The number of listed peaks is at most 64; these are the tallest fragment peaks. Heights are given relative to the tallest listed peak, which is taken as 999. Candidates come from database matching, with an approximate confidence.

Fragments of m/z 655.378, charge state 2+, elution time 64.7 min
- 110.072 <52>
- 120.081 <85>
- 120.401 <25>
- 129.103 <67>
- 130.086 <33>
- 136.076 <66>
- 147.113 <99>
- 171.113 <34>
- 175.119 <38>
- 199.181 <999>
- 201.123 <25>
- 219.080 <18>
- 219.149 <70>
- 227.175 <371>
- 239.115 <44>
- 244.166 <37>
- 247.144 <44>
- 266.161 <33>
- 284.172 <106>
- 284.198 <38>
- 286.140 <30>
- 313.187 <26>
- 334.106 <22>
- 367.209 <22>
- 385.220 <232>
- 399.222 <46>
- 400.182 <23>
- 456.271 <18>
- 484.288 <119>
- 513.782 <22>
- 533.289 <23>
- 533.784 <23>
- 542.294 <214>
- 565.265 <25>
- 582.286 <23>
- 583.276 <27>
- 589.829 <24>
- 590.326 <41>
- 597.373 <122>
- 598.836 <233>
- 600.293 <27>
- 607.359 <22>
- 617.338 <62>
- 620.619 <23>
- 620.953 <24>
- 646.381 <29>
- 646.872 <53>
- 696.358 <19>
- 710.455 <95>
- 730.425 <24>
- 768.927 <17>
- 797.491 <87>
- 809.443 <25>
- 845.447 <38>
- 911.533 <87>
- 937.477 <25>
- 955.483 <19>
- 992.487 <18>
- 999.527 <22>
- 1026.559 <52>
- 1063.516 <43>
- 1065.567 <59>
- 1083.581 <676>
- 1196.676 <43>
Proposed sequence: LLGDNSLLVTHK, probability 99%
Modifications: none | Molecular formula: C58H100N16O18 | Backbone bonds with an ion: 11 of 11 | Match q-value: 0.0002 | Source protein: Acetyl-CoA carboxylase (WBGene00095227, A0A2A6CU41) | Protein positions: 709-720 | Order taken from the database: none
Fragment annotation: [(110.072, "imm(H)"), (129.103, "y1-H2O"), (130.086, "y1-NH3"), (147.113, "y1"), (171.113, "internal LG"), (199.181, "a2"), (201.123, "internal SL"), (227.175, "b2"), (239.115, "internal TH"), (266.161, "y2-H2O"), (284.172, "y2"), (284.198, "b3"), (286.140, "internal LGD"), (367.209, "y3-H2O"), (385.220, "y3"), (399.222, "b4"), (400.182, "internal LGDN"), (456.271, "y8++"), (484.288, "y4"), (513.782, "y9++"), (533.289, "y10-H2O++"), (533.784, "y10-NH3++"), (542.294, "y10++"), (582.286, "b6-H2O"), (583.276, "b6-NH3"), (589.829, "y11-H2O++"), (590.326, "y11-NH3++"), (597.373, "y5"), (598.836, "y11++"), (696.358, "b7-NH3"), (710.455, "y6"), (797.491, "y7"), (809.443, "b8-NH3"), (911.533, "y8"), (1026.559, "y9"), (1065.567, "y10-H2O"), (1083.581, "y10"), (1196.676, "y11")]

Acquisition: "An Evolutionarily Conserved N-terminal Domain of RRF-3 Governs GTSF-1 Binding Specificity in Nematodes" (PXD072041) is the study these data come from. The study's record names Caenorhabditis briggsae and Pristionchus pacificus. Recorded for this sample: material: whole animals (gravid adults); genotype: wild type; treatment: IgG control (rabbit IgG); time: adult; extract: immunoprecipitation. Peptides were generated by digestion with trypsin. Instrument = Q Exactive Plus; fragmentation = HCD.